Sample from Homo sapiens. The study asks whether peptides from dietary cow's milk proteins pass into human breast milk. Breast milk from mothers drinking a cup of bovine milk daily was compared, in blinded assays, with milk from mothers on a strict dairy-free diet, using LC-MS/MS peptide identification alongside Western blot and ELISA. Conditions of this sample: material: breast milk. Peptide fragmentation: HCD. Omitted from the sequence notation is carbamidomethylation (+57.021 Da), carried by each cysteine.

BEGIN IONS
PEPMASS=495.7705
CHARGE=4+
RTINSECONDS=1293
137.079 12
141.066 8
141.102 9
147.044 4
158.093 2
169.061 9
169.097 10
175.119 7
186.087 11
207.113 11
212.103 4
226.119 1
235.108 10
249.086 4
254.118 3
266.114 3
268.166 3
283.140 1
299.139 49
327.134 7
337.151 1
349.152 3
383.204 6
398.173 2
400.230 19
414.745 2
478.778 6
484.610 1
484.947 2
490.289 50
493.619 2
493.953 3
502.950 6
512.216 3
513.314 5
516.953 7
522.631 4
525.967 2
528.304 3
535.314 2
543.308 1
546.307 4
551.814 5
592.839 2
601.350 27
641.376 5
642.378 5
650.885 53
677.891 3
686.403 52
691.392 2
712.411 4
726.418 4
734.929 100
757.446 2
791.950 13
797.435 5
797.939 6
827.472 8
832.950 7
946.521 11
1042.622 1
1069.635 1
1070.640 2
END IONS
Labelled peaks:
734.929: y13++
650.885: y11++
686.403: y12++
490.289: y13+++
299.139: a2+
601.350: y10++
400.230: y3+
791.950: y14++
186.087: int AN
207.113: int YA-CO
946.521: y8+
235.108: int YA
169.097: int PA
141.102: int PA-CO
827.472: y15++
327.134: b2+
175.119: y1+
383.204: y3-NH3+
513.314: y4+
641.376: y5+
551.814: y9++
712.411: y6+
726.418: y13-NH3++
212.103: int NP
528.304: y14+++
268.166: int PAV
349.152: int YAN
677.891: y12-NH3++
512.216: b4+
592.839: y10-NH3++
158.093: y1-NH3+
398.173: b3+
226.119: int PQ
543.308: y9-NH3++
283.140: int ANP
Call: YYANPAVVRPHAQIPQR [99%]
Molecular formula: C90H138N28O23 | Calculated monoisotopic mass: 1979.0490 Da | Intensity explained: 81% | Bonds covered: 13 of 16 | Taxon: Homo sapiens | Neutral mass: 1979.053 Da | Residues whose order the peaks leave open: P10-H11, P15-Q16